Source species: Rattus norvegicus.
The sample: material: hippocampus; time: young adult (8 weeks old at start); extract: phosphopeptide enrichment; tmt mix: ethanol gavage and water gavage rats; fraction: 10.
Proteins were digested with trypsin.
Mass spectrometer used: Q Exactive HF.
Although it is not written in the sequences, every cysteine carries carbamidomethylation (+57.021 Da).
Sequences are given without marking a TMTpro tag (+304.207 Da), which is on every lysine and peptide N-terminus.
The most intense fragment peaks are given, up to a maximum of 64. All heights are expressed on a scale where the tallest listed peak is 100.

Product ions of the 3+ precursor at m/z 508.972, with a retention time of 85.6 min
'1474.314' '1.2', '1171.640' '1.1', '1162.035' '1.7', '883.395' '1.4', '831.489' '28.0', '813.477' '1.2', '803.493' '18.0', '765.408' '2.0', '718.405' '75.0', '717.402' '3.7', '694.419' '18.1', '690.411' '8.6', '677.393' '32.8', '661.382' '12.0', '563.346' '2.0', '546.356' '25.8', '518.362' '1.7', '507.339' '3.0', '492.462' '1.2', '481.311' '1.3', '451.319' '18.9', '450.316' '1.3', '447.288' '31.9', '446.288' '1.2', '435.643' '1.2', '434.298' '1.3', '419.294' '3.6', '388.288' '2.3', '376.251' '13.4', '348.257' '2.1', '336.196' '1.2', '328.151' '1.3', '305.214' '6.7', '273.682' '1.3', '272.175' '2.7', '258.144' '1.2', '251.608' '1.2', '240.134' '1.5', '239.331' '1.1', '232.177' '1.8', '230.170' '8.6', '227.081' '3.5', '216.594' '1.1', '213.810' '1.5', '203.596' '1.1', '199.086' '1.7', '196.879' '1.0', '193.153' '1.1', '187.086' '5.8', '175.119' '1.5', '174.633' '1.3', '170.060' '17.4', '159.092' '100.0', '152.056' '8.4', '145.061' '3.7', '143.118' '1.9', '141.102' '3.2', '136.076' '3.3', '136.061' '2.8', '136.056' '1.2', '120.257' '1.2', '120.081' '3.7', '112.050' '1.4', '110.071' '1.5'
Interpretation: AAVN(deam)GLWGK
Reliability: 99%
PTMs: deamidation on N4; Molecular formula: C58[13C]14H115N13[15N]4O18; Calculated mass: 1523.8957 Da; Matched intensity: 77%; Bond coverage: 7 of 8; Order not fixed by the main ion series: W7-G8
Fragment assignments: 451.319 (y1); 694.419 (y3); 376.251 (b1); 447.288 (b2); 546.356 (b3); 661.382 (b4); 718.405 (b5); 831.489 (b6); 677.393 (y3-NH3); 813.477 (b6-H2O); 348.257 (a1); 419.294 (a2); 518.362 (a3); 690.411 (a5); 803.493 (a6); 159.092 (imm. W); 305.214 (intact tag)